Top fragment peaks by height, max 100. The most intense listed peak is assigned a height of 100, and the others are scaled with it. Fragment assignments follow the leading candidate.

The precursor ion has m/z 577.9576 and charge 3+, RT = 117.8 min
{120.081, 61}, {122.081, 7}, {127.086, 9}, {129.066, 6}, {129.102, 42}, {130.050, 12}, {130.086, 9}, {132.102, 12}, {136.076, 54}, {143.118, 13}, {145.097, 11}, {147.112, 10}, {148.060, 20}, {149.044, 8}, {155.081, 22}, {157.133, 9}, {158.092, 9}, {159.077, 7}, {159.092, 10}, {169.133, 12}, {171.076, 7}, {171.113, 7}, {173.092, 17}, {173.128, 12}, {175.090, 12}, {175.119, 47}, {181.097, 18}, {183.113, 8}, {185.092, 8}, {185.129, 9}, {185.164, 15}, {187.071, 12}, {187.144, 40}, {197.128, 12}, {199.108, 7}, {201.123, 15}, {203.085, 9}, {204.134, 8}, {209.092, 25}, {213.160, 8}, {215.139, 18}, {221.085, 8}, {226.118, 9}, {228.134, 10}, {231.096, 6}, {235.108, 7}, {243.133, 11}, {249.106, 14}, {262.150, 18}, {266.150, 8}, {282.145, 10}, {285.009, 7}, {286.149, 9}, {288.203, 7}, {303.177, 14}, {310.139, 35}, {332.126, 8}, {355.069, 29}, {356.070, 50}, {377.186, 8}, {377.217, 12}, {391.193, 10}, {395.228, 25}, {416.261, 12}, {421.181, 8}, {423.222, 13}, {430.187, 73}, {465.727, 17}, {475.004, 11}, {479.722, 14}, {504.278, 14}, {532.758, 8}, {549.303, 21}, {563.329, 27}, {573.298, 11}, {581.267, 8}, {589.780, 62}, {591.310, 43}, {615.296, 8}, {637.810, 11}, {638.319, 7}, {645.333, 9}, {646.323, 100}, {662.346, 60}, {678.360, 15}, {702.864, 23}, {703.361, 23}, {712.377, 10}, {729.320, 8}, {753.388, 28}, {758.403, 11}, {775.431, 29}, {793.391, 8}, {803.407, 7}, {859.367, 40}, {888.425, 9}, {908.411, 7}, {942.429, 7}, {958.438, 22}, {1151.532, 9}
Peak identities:
| m/z | ion |
|---|---|
| 120.081 | Imm-F |
| 158.092 | y1-NH3 |
| 175.119 | y1 |
| 199.108 | a2 |
| 209.092 | b2-H2O |
| 286.149 | y2-NH3 |
| 303.177 | y2 |
| 310.139 | b3-H2O |
| 416.261 | y3 |
| 423.222 | b4-H2O |
| 532.758 | y8 2+ |
| 563.329 | y4 |
| 581.267 | y9-NH3 2+ |
| 589.780 | y9 2+ |
| 637.810 | y10-NH3 2+ |
| 646.323 | y10 2+ |
| 678.360 | y5 |
| 702.864 | y11 2+ |
| 703.361 | y11 2+ M+1 |
| 753.388 | y12 2+ |
| 908.411 | y7 |
| 1151.532 | b10-H2O |
Putative peptide: EPTLLNRDDDFIQR
Estimated confidence: very strong, 99%
Formula: C74H118N22O26
Calculated mass: 1730.8588 Da
Precursor error: -4.5 ppm
Share of listed intensity explained: 31%
Bond coverage: 11 of 13

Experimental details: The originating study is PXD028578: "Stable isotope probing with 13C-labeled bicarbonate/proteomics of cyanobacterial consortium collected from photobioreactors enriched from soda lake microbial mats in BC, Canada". The sample was prepared from Phormidium sp. OSCR. Experimental condition: material: cell pellet; treatment: 13C-bicarbonate (2% 13C); setting: stirred photobioreactor, 16:8 h light:dark. The peptides come from proteins digested with trypsin. Setup: Q Exactive, HCD.